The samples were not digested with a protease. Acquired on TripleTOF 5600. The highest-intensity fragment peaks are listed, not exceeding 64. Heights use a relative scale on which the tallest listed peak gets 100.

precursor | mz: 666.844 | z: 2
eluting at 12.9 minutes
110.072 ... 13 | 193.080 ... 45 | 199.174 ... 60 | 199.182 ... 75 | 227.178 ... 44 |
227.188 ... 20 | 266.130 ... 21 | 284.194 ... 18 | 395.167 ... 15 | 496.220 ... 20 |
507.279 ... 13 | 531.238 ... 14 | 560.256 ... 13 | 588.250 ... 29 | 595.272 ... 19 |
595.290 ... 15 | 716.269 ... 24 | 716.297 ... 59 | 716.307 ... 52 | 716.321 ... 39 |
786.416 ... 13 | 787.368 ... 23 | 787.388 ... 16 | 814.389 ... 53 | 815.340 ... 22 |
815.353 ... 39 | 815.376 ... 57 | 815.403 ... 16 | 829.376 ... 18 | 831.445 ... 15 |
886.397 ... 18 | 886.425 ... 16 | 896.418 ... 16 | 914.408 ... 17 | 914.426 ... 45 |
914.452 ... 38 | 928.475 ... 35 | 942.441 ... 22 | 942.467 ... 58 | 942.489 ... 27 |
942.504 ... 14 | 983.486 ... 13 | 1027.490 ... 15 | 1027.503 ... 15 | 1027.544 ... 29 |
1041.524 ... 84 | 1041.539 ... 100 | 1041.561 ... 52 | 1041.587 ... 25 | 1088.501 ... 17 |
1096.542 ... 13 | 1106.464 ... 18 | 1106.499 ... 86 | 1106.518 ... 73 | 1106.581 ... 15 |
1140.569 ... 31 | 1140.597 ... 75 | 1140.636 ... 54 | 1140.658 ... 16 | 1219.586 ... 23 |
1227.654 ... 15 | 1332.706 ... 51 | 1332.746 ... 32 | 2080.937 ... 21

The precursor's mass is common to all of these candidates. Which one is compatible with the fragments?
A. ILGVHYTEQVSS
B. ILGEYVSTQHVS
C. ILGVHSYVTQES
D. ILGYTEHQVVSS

The peptide is ILGYTEHQVVSS (D).

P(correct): 0.99
Fragment assignments: 110.072 (immonium H), 193.080 (y2), 199.182 (a2), 227.178 (b2), 284.194 (b3), 395.167 (int(EHQ)), 496.220 (int(TEHQ)), 786.416 (a7), 814.389 (b7), 886.425 (y8), 942.467 (b8), 1041.539 (b9), 1088.501 (y10-18), 1106.518 (y10), 1140.597 (b10), 1219.586 (y11), 1227.654 (b11)